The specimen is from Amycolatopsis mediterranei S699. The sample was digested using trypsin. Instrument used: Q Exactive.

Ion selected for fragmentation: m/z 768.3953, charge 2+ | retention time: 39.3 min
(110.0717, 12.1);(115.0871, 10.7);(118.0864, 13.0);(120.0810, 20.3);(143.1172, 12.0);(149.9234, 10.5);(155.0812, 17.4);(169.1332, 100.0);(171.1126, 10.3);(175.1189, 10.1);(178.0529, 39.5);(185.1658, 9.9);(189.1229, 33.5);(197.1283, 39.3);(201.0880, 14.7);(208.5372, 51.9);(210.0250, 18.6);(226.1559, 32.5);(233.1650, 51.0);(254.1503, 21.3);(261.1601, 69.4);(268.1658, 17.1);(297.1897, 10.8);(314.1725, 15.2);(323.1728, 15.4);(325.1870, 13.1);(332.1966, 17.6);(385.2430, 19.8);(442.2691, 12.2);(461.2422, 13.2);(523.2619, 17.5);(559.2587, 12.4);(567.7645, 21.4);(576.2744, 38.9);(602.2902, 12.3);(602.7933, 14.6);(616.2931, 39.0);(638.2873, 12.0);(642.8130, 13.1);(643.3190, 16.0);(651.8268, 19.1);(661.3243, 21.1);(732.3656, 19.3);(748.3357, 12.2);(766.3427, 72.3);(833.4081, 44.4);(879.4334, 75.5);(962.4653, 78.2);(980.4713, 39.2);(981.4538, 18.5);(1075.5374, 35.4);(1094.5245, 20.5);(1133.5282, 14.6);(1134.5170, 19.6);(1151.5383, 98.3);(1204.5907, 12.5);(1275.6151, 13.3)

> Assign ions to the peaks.
y8 = 661.32, y9 +A = 732.37, y10 +T = 833.41, y11 +E = 962.47, y12 +L = 1075.54, y13(2+) +E = 602.79, y14 +A = 1275.62, b2 +FL = 261.16, b3 +A = 332.20, b4 +E = 461.24, b12 = 1204.59, y8-H2O = 643.32, a2 = 233.17, internal LAE = 314.17, immonium F = 120.08

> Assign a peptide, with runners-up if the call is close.
FLAELETAGASNGAGK
Estimated probability: 90%